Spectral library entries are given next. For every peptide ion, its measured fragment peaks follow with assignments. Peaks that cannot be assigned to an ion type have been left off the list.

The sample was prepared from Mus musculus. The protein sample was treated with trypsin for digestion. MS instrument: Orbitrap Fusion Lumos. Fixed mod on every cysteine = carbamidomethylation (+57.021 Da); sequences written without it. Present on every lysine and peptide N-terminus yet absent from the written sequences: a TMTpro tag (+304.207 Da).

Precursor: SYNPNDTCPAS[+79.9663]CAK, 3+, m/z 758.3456
305.214 Th / 20 <cleaved tag>
327.130 Th / 13 <internal PND>
392.247 Th / 14 <b1>
411.727 Th / 11 <y5-H3PO4++>
451.320 Th / 50 <y1>
509.242 Th / 13 <y6++>
522.357 Th / 26 <y2>
555.310 Th / 16 <b2>
669.352 Th / 87 <b3>
682.387 Th / 12 <y3>
751.409 Th / 29 <y4-H3PO4>
822.441 Th / 18 <y5-H3PO4>
919.498 Th / 100 <y6-H3PO4>
995.473 Th / 20 <b6>
1096.520 Th / 10 <b7>
P(correct): 99%

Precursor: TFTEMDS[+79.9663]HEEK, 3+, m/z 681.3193
110.071 Th / 29 <imm. H>
305.214 Th / 38 <cleaved tag>
406.261 Th / 17 <b1>
423.735 Th / 13 <y4++>
451.319 Th / 100 <y1>
458.246 Th / 18 <y5-H3PO4++>
515.759 Th / 13 <y6-H3PO4++>
553.330 Th / 14 <b2>
580.362 Th / 46 <y2>
618.286 Th / 13 <b8-H3PO4++>
654.378 Th / 11 <b3>
709.404 Th / 35 <y3>
783.420 Th / 49 <b4>
914.460 Th / 11 <b5>
1029.487 Th / 22 <b6>
1030.511 Th / 13 <y6-H3PO4>
1098.509 Th / 22 <b7-H3PO4>
P(correct): 99%

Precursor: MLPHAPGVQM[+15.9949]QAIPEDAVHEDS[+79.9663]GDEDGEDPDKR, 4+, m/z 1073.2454
110.071 Th / 12 <imm. H>
175.119 Th / 11 <y1>
235.119 Th / 8 <internal PH>
254.148 Th / 7 <internal PGV>
304.213 Th / 36 <y2++>
342.129 Th / 11 <internal PED>
382.208 Th / 13 <internal PGVQ>
408.260 Th / 7 <a1>
413.166 Th / 13 <internal PEDA>
436.254 Th / 40 <b1>
549.339 Th / 86 <b2>
607.421 Th / 61 <y2>
755.455 Th / 18 <a4>
783.450 Th / 86 <b4>
819.500 Th / 100 <y4>
826.492 Th / 20 <a5>
854.487 Th / 60 <b5>
1008.561 Th / 14 <b7>
1079.635 Th / 10 <a8>
1107.629 Th / 15 <b8>
1120.590 Th / 30 <y7>
1235.688 Th / 18 <b9>
1318.726 Th / 15 <b10-CH4SO>
1364.658 Th / 10 <y9>
1382.722 Th / 10 <b10>
1446.782 Th / 15 <b11-CH4SO>
1510.781 Th / 15 <b11>
1517.821 Th / 12 <b12-CH4SO>
1581.817 Th / 18 <b12>
1605.730 Th / 8 <y12-H3PO4>
1986.857 Th / 14 <y15-H3PO4>
2498.082 Th / 21 <y20-H3PO4>
P(correct): 99%

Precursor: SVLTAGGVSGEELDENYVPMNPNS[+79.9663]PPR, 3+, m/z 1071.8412
136.075 Th / 5 <imm. Y>
175.119 Th / 9 <y1>
229.100 Th / 6 <internal PM>
245.076 Th / 7 <internal DE>
274.103 Th / 5 <internal SGE>
343.143 Th / 9 <internal PMN>
352.198 Th / 6 <y3-NH3>
369.224 Th / 67 <y3>
392.246 Th / 14 <b1>
403.146 Th / 5 <internal SGEE>
438.246 Th / 6 <y4-H3PO4>
491.315 Th / 21 <b2>
522.183 Th / 5 <internal DENY>
604.399 Th / 30 <b3>
649.341 Th / 31 <y6-H3PO4>
687.435 Th / 10 <b4-H2O>
705.446 Th / 30 <b4>
747.318 Th / 14 <y6>
758.473 Th / 15 <b5-H2O>
763.384 Th / 10 <y7-H3PO4>
776.483 Th / 28 <b5>
833.505 Th / 25 <b6>
861.362 Th / 5 <y7>
890.526 Th / 62 <b7>
894.424 Th / 5 <y8-H3PO4>
961.600 Th / 11 <a8>
989.594 Th / 52 <b8>
991.476 Th / 100 <y9-H3PO4>
1076.626 Th / 21 <b9>
1089.453 Th / 40 <y9>
1090.545 Th / 14 <y10-H3PO4>
1115.637 Th / 6 <b10-H2O>
1253.606 Th / 5 <y11-H3PO4>
1262.689 Th / 13 <b11>
1391.732 Th / 15 <b12>
P(correct): 99%